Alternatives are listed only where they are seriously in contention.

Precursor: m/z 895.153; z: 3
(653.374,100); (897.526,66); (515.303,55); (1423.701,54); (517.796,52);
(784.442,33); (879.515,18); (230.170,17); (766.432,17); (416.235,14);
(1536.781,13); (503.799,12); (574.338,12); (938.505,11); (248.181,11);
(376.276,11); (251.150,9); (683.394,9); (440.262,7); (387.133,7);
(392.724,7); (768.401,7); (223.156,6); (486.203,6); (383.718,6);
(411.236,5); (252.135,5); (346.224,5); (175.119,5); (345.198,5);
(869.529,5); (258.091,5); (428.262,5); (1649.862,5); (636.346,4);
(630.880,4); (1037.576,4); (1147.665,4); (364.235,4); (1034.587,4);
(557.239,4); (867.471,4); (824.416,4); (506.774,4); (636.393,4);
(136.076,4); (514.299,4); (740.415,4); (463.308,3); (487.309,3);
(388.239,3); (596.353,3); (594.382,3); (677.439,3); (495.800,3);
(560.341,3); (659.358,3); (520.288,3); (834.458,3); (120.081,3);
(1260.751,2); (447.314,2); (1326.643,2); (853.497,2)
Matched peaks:
  175.119 y1
  428.262 y4
  596.353 y6
  653.374 y7
  768.401 y8
  867.471 y9
  938.505 y10
  1037.576 y11
  1326.643 y13
  1423.701 y14
  1536.781 y15
  1649.862 y16
  345.198 b1
  416.235 b2
  515.303 b3
  683.394 b5
  784.442 b6
  897.526 b7
  1034.587 b8
  517.796 b8 2+
  1147.665 b9
  574.338 b9 2+
  1260.751 b10
  630.880 b10 2+
  411.236 y4-NH3
  636.346 y7-NH3
  766.432 b6-H2O
  879.515 b7-H2O
  388.239 a2
  487.309 a3
  869.529 a7
  223.156 int(LH-CO)
  251.150 int(LH)
  258.091 int(PC(cam))
  364.235 int(LHL)
  387.133 int(PC(cam)E)
  486.203 int(PC(cam)EV)
  520.288 int(PATLH)
  557.239 int(PC(cam)EVA)
  230.170 cleaved tag
Interpretation: (tmt)-DAVPATLHLLPC(cam)EVAVDGPAPVGR, probability 99%
PTMs: a TMT 6/10/11-plex tag on the N-terminus and carbamidomethylation on C12 | Molecular formula: C116[13C]4H196N31[15N]O35S | Calculated mass: 2682.4366 Da | Explained intensity: 84% | Protein: Ribonuclease H2 subunit C (RNASEH2C, Q8TDP1) | Position in protein: 23-46 | Measured neutral mass: 2682.437 Da | Residues whose order the peaks leave open: P4-A5, C12-E13, P19-A20, P21-G23

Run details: Sample organism: Homo sapiens. Sample details: material: lung tissue; clinical group: never-smoker lung adenocarcinoma without EGFR or ALK alteration; extract: tryptic peptides, high-pH reversed-phase fraction, global proteome; fraction: 14. Proteins were subjected to digestion with trypsin. Note that the data were acquired on Q Exactive with HCD fragmentation.